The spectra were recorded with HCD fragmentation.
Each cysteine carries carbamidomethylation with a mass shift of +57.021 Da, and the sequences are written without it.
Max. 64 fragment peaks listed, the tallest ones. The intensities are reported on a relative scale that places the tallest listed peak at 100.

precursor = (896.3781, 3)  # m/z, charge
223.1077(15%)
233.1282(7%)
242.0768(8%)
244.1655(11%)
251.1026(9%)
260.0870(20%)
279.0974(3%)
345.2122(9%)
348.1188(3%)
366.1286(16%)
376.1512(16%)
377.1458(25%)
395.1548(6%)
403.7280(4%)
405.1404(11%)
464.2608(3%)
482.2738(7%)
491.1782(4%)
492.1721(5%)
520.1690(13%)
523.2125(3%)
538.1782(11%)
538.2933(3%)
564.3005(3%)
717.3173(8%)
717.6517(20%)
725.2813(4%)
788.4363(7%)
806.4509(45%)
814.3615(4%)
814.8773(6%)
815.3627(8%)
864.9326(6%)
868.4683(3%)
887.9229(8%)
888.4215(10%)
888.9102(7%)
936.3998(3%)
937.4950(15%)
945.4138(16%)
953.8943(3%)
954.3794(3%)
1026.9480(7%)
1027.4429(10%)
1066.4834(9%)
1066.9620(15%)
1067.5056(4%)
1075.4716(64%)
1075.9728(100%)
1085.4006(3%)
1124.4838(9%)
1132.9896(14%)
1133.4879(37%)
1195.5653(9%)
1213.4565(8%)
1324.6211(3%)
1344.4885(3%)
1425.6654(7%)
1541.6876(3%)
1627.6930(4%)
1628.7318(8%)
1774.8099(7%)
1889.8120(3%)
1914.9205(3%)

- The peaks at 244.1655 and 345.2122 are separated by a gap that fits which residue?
  Peak-to-peak difference 101.0467; matches threonine (T), residue mass 101.0477.

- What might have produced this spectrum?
  GDSYDPYDFSDTEEEMPQVHTPK
Confidence: 0.99

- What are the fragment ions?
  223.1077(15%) internal SY-CO
233.1282(7%) y4-NH3^2
242.0768(8%) b3-H2O
244.1655(11%) y2
251.1026(9%) internal SY
260.0870(20%) b3
279.0974(3%) internal YD
345.2122(9%) y3
348.1188(3%) internal DSY-H2O
366.1286(16%) internal DSY
376.1512(16%) internal YDP
377.1458(25%) ?
395.1548(6%) ?
403.7280(4%) y7^2
405.1404(11%) b4-H2O
464.2608(3%) y4-H2O
482.2738(7%) y4
491.1782(4%) internal DPYD
492.1721(5%) ?
520.1690(13%) b5-H2O
523.2125(3%) ?
538.1782(11%) b5
538.2933(3%) ?
564.3005(3%) ?
717.3173(8%) ?
717.6517(20%) ?
725.2813(4%) internal PYDFSD
788.4363(7%) y7-H2O
806.4509(45%) y7
814.3615(4%) y14^2
814.8773(6%) ?
815.3627(8%) ?
864.9326(6%) ?
868.4683(3%) ?
887.9229(8%) ?
888.4215(10%) ?
888.9102(7%) ?
936.3998(3%) y16-H2O^2
937.4950(15%) y8
945.4138(16%) y16^2
953.8943(3%) ?
954.3794(3%) ?
1026.9480(7%) y17^2
1027.4429(10%) y17^2 isotope
1066.4834(9%) ?
1066.9620(15%) y18-NH3^2
1067.5056(4%) ?
1075.4716(64%) y18^2
1075.9728(100%) y18^2 isotope
1085.4006(3%) ?
1124.4838(9%) y19-NH3^2
1132.9896(14%) y19^2
1133.4879(37%) y19^2 isotope
1195.5653(9%) y10
1213.4565(8%) b21-H2O^2
1324.6211(3%) y11
1344.4885(3%) ?
1425.6654(7%) y12
1541.6876(3%) ?
1627.6930(4%) ?
1628.7318(8%) ?
1774.8099(7%) y15
1889.8120(3%) y16
1914.9205(3%) ?

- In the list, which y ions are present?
  y2, y3, y4, y7, y8, y10, y11, y12, y14, y15, y16, y17, y18 and y19.

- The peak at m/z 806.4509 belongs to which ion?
  The m/z 806.4509 peak is y7, meaning the last 7 residues (PQVHTPK), charge 1+.